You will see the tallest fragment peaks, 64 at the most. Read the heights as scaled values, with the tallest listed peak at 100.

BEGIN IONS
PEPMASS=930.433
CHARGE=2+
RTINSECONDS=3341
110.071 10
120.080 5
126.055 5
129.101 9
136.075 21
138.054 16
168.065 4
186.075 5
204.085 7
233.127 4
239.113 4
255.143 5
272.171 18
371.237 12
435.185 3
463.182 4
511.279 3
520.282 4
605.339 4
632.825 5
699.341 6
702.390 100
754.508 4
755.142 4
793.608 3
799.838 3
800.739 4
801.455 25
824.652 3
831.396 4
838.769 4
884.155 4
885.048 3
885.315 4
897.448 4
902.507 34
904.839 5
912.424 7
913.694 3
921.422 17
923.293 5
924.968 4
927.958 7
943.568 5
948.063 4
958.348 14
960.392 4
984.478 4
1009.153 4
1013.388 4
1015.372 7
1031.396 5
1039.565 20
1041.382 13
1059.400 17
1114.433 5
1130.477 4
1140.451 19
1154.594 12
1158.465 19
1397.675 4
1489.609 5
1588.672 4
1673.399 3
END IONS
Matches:
#1 (pyro)-QSTYDQDHTVPAYVPR [high]
PTMs: cyclisation to pyroglutamate on the N-terminus
Molecular formula: C82H118N22O28
Monoisotopic mass: 1858.8486 Da
Explained intensity: 71%
Bond coverage: 10 of 15
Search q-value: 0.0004
From protein: Target of Nesh-SH3 (ABI3BP, Q7Z7G0)
Position in protein: 223-238
Taxon: Homo sapiens
Measured neutral mass: 1858.851 Da
Order not shown by the fragments: Q1-S2, T3-Y4, D5-Q6, A12-Y13, P15-R16
Fragment matches: 272.171 [y(2)] | 371.237 [y(3)] | 605.339 [y(5)] | 702.390 [y(6)] | 801.455 [y(7)] | 902.507 [y(8)] | 1039.565 [y(9)] | 520.282 [y(9)²⁺] | 1154.594 [y(10)] | 1397.675 [y(12)] | 699.341 [y(12)²⁺] | 831.396 [y(14)²⁺] | 463.182 [b(4)] | 958.348 [b(8)] | 1059.400 [b(9)] | 1158.465 [b(10)] | 1489.609 [b(13)] | 1588.672 [b(14)] | 255.143 [y(2)-NH3] | 511.279 [y(9)-H2O²⁺] | 632.825 [y(11)-H2O²⁺] | 1041.382 [b(9)-H2O] | 1140.451 [b(10)-H2O] | 435.185 [a(4)] | 1031.396 [a(9)] | 1130.477 [a(10)] | 921.422 [precursor-H2O²⁺] | 239.113 [internal HT] | 110.071 [imm(H)] | 136.075 [imm(Y)]

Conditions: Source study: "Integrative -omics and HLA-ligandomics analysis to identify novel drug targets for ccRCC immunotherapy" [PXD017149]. Material from Homo sapiens was analysed. The sample: material: tumor tissue; clinical group: clear cell renal cell carcinoma; extract: HLA class II peptides (Tü39 and L243 immunoprecipitation). Measurement was carried out with no protease digestion. Peptides were fragmented with HCD and the spectra were recorded on LTQ Orbitrap.